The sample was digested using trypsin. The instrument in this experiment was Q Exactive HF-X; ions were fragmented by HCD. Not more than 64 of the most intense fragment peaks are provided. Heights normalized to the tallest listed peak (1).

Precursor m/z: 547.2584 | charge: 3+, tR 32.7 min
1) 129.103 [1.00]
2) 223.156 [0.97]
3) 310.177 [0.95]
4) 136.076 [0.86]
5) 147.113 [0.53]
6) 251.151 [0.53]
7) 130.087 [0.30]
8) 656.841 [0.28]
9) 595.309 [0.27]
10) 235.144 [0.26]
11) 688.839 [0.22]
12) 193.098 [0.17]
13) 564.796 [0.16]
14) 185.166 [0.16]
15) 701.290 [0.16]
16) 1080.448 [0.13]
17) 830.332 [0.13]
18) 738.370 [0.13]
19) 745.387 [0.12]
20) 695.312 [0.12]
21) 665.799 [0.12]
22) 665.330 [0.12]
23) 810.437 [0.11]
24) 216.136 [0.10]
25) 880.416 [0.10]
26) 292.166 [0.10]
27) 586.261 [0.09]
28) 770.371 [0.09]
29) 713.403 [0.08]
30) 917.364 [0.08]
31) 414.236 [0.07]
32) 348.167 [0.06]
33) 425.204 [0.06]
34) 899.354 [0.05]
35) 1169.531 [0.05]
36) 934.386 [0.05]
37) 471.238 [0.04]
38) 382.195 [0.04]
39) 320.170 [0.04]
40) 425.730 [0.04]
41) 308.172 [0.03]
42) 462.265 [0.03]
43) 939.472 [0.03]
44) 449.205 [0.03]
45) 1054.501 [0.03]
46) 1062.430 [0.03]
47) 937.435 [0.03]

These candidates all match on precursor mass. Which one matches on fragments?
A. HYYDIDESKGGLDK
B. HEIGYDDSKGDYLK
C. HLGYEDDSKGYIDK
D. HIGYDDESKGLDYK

D, which is HIGYDDESKGLDYK. b and y ions matched in the spectrum: 1 for A, 5 for B, 10 for C and 17 for D.

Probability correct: 99%
Peak annotations: 129.103: y1-H2O | 223.156: a2 | 310.177: y2 | 136.076: imm(Y) | 147.113: y1 | 251.151: b2 | 130.087: y1-NH3 | 595.309: y5 | 701.290: b6 | 830.332: b7 | 695.312: y12^2+ | 665.799: b12^2+ | 810.437: y7 | 216.136: internal SK | 292.166: y2-H2O | 586.261: b5 | 917.364: b8 | 414.236: internal KGLD | 425.204: y3 | 899.354: b8-H2O | 1169.531: y10 | 471.238: b4 | 308.172: b3 | 939.472: y8 | 449.205: internal IGYD | 1054.501: y9